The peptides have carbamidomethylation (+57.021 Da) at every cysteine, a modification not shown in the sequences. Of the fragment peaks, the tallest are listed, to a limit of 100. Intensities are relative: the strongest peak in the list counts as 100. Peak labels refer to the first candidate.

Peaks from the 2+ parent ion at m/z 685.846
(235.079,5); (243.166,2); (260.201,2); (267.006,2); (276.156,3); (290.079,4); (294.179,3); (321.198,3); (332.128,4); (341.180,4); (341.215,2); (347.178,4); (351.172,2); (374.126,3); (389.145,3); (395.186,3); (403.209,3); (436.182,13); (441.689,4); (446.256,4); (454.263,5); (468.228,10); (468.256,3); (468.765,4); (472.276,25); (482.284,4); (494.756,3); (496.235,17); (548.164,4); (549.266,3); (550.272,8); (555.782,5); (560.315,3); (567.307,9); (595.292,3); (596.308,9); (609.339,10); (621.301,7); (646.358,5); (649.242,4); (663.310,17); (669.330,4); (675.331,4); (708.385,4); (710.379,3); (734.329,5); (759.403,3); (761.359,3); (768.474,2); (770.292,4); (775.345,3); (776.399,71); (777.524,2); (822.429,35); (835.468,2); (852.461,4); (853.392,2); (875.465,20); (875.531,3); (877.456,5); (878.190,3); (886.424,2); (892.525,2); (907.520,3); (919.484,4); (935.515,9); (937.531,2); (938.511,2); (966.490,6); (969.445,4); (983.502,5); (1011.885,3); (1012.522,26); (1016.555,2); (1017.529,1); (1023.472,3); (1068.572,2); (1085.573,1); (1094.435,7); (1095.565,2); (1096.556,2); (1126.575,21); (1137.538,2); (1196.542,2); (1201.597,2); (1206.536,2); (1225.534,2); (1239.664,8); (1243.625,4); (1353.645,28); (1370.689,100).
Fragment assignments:
y2: 276.156
b7-NH3(2+): 403.209
y3: 436.182
b8(2+): 468.256
b4: 496.235
y4: 549.266
a5: 567.307
b5: 595.292
y5: 663.310
b6: 708.385
y6: 776.399
b7: 822.429
y7: 875.465
a8: 907.520
b8: 935.515
y8: 1012.522
b9: 1095.565
y9: 1126.575
y10: 1239.664
parent: 1370.689
Candidates:
#1 MLNHVLNICEK (0.99)
PTMs: only the fixed ones
Explained intensity: 55%
Species: Homo sapiens
Observed mass: 1369.677 Da
Order not shown by the fragments: E10-K11

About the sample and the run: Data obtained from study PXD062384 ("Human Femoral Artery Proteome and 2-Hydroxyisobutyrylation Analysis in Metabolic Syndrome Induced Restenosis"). Origin (species): Homo sapiens. Proteins were subjected to digestion with trypsin. Acquisition was done on timsTOF Pro. Fragment m/z values are singly charged equivalents where a charge could be assigned, and as recorded otherwise.